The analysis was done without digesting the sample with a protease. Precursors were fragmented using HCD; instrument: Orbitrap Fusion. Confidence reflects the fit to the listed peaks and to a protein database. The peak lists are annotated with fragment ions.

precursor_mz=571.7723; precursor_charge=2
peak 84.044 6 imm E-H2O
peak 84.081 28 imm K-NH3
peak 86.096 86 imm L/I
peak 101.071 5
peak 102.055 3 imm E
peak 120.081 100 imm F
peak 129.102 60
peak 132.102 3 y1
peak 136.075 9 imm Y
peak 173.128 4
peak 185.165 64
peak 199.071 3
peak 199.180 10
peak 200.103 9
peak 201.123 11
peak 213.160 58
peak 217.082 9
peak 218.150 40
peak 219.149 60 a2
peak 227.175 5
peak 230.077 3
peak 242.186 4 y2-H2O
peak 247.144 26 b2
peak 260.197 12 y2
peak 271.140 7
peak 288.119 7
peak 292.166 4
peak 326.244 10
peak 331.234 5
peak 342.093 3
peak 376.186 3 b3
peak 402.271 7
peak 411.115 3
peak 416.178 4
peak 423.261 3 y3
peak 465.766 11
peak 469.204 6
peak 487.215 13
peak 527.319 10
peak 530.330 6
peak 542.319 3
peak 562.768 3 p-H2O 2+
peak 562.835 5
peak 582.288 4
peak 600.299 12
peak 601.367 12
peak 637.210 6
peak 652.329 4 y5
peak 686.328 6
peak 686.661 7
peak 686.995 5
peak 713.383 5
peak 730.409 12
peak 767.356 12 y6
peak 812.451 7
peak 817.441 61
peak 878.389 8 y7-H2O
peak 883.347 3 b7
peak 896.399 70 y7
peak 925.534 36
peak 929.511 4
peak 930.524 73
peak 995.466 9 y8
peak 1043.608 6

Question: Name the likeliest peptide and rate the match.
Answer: FVEDDNYKL
Confidence: very high, 99%
Runners-up: n/a
Further peaks fit a co-eluting peptide: VLISEAQAIKA (2+, m/z 571.84): 213.160 = b2, 218.150 = y2, 326.244 = b3, 331.234 = y3, 402.271 = y4, 530.330 = y5, 542.319 = b5, 601.367 = y6, 730.409 = y7, 812.451 = b8, 817.441 = y8, 925.534 = b9, 930.524 = y9, 1043.608 = y10